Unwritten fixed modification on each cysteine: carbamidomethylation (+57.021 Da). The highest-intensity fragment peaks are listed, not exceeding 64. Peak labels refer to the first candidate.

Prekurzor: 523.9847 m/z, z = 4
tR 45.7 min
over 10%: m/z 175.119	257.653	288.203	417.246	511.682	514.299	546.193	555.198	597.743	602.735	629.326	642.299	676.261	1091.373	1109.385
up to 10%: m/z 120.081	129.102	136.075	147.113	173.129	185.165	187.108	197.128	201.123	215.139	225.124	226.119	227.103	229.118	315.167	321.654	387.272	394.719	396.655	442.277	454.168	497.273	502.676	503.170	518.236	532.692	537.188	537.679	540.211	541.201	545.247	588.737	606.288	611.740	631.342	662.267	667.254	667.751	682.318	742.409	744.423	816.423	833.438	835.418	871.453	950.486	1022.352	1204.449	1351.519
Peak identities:
mz,ion
173.129,SI-CO internal
175.119,y1
201.123,SI internal
227.103,PE internal
229.118,ID internal
257.653,y4++
288.203,y2
315.167,y5++
396.655,b7++
417.246,y3
454.168,b8++
497.273,y4-NH3
502.676,b9-H2O++
503.170,b9-NH3++
511.682,b9++
514.299,y4
540.211,b5
546.193,b10-H2O++
555.198,b10++
602.735,b11-H2O++
611.740,b11++
629.326,y5
667.254,b12-H2O++
667.751,b12-NH3++
676.261,b12++
742.409,y6
871.453,y7
1022.352,b9
1091.373,b10-H2O
1109.385,b10
1351.519,b12
Candidates:
  SSNHNHDDDSIEIDPELR 99%
PTMs: none | Molecular formula: C84H129N27O36 | Bond coverage: 12 of 17 | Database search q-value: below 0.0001 | Protein's organism: Pisum sativum | Precursor neutral mass: 2091.910 Da | Residues the ladder does not order: S1-N5, H6-D7

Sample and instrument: The material is from Lathyrus oleraceus. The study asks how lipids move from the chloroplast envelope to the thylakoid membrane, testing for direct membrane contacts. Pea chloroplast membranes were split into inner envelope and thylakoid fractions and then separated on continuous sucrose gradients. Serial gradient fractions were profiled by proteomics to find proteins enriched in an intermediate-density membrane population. Sample details: material: chloroplast membrane fraction; extract: sucrose gradient membrane fraction, in-gel tryptic digest. Enzyme used for proteolysis: trypsin. The peptides were measured on Orbitrap Eclipse.